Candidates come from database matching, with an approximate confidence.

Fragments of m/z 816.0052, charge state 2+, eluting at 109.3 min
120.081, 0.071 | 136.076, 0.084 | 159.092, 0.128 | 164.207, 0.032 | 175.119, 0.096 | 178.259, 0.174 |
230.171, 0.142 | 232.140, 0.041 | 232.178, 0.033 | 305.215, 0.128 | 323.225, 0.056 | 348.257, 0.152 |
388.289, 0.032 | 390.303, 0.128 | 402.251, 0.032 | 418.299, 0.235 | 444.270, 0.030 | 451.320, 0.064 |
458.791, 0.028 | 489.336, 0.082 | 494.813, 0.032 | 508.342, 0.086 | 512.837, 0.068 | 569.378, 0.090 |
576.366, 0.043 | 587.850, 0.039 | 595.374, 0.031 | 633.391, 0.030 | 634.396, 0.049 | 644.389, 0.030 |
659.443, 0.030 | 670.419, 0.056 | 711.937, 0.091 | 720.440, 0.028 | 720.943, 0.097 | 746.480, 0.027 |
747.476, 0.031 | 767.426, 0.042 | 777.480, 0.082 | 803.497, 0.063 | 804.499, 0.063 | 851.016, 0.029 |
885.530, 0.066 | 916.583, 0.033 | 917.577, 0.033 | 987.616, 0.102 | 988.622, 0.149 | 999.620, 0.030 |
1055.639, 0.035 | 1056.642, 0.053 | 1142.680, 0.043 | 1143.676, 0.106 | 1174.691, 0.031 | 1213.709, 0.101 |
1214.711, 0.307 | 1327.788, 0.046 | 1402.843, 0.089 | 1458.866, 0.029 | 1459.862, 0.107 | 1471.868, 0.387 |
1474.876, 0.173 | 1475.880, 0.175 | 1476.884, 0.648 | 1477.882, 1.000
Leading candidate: [TMTpro]-IASGLGLAWIIGR, 0.99
Molecular formula: C70[13C]7H128N18[15N]2O18
Theoretical neutral mass: 1629.9891 Da
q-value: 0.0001
Residues the ladder does not order: W9-I11
Fragment matches:
m/z 418.299: b1
m/z 305.215: whole tag
m/z 390.303: a1
m/z 159.092: W immonium
m/z 987.616: b8
m/z 1213.709: y12
m/z 175.119: y1
m/z 489.336: b2
m/z 885.530: y8
m/z 804.499: b6 13C
m/z 803.497: b6
m/z 576.366: b3
m/z 1142.680: y11
m/z 232.140: y2
m/z 1055.639: y10
m/z 916.583: b7
m/z 633.391: b4
m/z 644.389: y5
m/z 746.480: b5

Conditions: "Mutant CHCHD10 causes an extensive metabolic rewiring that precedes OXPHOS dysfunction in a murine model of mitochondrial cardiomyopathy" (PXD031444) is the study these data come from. Species of origin: Mus musculus. Conditions of this sample: material: heart. The sample was digested using trypsin. Note that the data were acquired on Orbitrap Fusion Lumos with HCD fragmentation.